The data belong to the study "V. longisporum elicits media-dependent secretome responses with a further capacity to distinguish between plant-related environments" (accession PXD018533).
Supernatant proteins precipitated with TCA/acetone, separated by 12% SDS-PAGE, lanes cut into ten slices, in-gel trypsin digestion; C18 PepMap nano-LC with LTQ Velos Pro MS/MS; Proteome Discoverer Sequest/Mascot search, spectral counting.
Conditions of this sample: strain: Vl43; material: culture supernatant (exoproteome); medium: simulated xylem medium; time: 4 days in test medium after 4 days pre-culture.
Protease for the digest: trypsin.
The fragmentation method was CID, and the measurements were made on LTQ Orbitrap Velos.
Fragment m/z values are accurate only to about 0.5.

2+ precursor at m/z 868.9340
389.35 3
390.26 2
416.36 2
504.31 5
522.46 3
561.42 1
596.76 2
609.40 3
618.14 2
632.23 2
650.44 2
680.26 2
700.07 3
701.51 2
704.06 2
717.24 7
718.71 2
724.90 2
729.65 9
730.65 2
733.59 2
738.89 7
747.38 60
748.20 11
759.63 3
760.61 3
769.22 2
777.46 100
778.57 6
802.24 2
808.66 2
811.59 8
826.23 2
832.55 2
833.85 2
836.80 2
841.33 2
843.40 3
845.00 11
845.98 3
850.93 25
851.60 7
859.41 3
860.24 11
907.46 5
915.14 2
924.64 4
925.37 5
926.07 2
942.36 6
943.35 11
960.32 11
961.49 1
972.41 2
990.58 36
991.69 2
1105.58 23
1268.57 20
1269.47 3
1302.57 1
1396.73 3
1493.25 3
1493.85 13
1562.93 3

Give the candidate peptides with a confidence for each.
(fo)-SKPQYDNVPASSFLR, high, 90%

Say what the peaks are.
y7 777.46; b6 747.38; y9 990.58; y10 1105.58; y11 1268.57; y13 1493.85; b8 960.32; parent-H2O(2+) 860.24; b6 13C 748.20; b8-NH3 943.35; y14(2+) 811.59; y7 13C 778.57; y4-H2O 504.31; y12 1396.73; y4 522.46; y11 13C 1269.47; y7(2+) 389.35; b7-H2O 843.40; y8-NH3 859.41; b14 1562.93; y5 609.40; y9 13C 991.69; b5 632.23; b8 13C 961.49

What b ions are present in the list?
b5, b6, b8 and b14.